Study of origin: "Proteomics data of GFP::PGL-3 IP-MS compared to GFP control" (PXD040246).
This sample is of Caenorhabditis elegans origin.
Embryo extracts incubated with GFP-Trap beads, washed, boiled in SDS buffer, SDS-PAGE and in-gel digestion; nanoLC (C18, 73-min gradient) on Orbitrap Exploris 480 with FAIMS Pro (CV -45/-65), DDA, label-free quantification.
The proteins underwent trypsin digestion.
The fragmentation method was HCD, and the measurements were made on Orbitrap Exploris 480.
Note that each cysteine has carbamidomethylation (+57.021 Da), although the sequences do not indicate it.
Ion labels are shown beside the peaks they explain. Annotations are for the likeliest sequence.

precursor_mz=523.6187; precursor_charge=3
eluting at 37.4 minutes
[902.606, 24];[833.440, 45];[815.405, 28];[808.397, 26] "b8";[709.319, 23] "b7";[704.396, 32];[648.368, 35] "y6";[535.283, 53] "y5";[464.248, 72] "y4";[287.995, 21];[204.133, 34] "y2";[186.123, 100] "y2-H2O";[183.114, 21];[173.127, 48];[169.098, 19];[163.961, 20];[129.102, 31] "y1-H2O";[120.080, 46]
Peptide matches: {"ADAHVQSVLLAPYGK": 0.90}
Molecular formula: C71H113N19O21
Precursor mass error: -1.0 ppm
Share of listed intensity explained: 55%
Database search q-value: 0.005
From protein: Nicastrin (aph-2, Q23316)
Position in protein: 452-466
Order not shown by the fragments: A1-S7, P12-Y13, G14-K15